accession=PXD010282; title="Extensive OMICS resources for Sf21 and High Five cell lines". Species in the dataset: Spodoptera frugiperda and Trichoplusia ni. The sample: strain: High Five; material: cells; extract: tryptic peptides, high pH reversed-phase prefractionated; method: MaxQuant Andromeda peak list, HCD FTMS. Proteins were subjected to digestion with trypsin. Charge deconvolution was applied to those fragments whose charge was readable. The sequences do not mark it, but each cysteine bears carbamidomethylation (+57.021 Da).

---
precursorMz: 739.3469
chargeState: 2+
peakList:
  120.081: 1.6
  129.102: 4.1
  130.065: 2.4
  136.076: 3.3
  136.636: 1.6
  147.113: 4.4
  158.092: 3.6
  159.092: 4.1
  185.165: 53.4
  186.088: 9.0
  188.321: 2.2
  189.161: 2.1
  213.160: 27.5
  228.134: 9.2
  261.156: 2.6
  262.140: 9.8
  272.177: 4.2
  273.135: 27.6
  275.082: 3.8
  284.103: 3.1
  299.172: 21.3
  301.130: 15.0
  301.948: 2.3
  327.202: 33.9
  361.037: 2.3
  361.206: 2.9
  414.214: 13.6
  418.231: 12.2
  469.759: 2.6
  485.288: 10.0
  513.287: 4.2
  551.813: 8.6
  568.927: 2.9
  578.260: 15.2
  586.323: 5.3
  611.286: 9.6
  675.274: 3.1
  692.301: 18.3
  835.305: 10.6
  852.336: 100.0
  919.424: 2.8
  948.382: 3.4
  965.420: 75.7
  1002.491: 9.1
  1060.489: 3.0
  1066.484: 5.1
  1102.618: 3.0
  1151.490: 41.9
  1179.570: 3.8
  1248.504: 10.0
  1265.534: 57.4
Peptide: VINWICNCGVDK [firm]
Modified residues: only the fixed ones | Error: -4.1 ppm | Explained intensity: 83% | Bonds covered: 10 of 11 | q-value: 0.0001 | Protein's organism: Trichoplusia ni | Precursor neutral mass: 1476.679 Da
Peak identities:
y(1): 147.113
y(2): 262.140
y(3): 361.206
y(4): 418.231
y(5): 578.260
y(6): 692.301
y(7): 852.336
y(8): 965.420
y(9): 1151.490
y(10): 1265.534
b(2): 213.160
b(3): 327.202
b(4): 513.287
y(1)-H2O: 129.102
y(6)-NH3: 675.274
y(7)-NH3: 835.305
y(8)-NH3: 948.382
y(10)-NH3: 1248.504
a(2): 185.165
a(4): 485.288
int IN: 228.134
int NW-CO: 273.135
int CN: 275.082
int NW: 301.130
int INW: 414.214
Imm-W: 159.092